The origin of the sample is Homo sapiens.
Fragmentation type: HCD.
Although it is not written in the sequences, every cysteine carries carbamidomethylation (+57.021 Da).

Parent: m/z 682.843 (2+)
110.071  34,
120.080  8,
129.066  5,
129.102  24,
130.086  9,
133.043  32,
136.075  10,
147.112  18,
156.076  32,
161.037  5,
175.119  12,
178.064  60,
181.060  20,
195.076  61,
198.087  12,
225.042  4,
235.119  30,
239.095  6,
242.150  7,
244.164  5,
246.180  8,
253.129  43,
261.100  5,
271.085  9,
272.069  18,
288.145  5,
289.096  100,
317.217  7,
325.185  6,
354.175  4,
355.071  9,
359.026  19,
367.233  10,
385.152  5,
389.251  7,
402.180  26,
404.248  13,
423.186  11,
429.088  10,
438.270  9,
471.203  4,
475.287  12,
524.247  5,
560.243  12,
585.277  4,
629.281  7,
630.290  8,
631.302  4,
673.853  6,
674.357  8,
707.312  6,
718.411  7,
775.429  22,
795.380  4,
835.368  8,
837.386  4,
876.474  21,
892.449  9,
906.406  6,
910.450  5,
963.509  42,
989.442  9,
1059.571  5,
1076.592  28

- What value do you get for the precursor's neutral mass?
  1363.671 Da, which is the difference m/z − 1.00728 multiplied by 2.

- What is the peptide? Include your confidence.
  CQLSTGGSVASAVK - near certain, 99%

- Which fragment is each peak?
  147.112 -> y1, 246.180 -> y2, 317.217 -> y3, 404.248 -> y4, 475.287 -> y5, 718.411 -> y8, 775.429 -> y9, 876.474 -> y10, 963.509 -> y11, 1076.592 -> y12, 289.096 -> b2, 402.180 -> b3, 129.102 -> y1-H2O, 130.086 -> y1-NH3, 1059.571 -> y12-NH3, 271.085 -> b2-H2O, 272.069 -> b2-NH3, 385.152 -> b3-NH3, 471.203 -> b4-H2O, 133.043 -> a1, 261.100 -> a2, 242.150 -> internal-QL

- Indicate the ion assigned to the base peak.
  At m/z 289.096: b2, corresponding to the first 2 residues (CQ), charge 1+.